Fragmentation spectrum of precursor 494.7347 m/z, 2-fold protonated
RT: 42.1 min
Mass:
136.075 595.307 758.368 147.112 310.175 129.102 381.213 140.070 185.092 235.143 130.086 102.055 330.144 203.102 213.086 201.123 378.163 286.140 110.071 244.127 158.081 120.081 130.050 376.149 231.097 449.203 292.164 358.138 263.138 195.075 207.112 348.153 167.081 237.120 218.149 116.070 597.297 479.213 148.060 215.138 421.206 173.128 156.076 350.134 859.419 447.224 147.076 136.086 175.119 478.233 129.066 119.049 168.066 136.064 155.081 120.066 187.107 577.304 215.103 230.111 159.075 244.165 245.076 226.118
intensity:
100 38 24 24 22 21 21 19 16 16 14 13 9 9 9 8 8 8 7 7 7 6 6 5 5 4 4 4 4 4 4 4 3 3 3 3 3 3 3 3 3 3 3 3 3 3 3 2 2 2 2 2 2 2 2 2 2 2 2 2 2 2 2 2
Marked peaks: 147.112 y1 +K; 310.175 y2 +Y; 381.213 y3 +A; 595.307 y5 +VD; 758.368 y6 +Y; 859.419 y7 +T; 231.097 b2 +ET; 129.102 y1-H2O; 130.086 y1-NH3; 292.164 y2-H2O; 478.233 y4-H2O; 479.213 y4-NH3; 421.206 y7-H2O^2+; 213.086 b2-H2O; 376.149 b3-H2O; 102.055 a1; 203.102 a2; 187.107 int. VD-CO; 215.103 int. VD; 235.143 int. YV-CO; 263.138 int. YV; 286.140 int. VDA; 350.134 int. DAY; 378.163 int. YVD; 449.203 int. YVDA; 136.075 imm Y
Suggested sequence: ETYVDAYK (99%)
Modifications: none; Elemental formula: C45H65N9O16; Matched intensity: 69%; Cleavages seen: 6 of 7; Neutral mass: 987.455 Da

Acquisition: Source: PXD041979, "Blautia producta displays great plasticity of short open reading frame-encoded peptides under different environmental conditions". The sample was obtained from Blautia producta ATCC 27340 = DSM 2950. These conditions combined YCFA or BHI medium, different pH values and supplements (yeast extract, short-chain fatty acids or LPS). Full proteomes and low-molecular-weight fractions (after acidic or basic depletion of large proteins) were analysed by bottom-up proteomics, and two conditions were also analysed by top-down proteomics. Recorded for this sample: strain: DSM 2950; genome: CP039126; material: cells; time: exponential phase; medium: YCFA; extract: low-molecular-weight fraction, basic depletion (ACN/TEAB). For digestion, trypsin was used. Precursors were fragmented using HCD.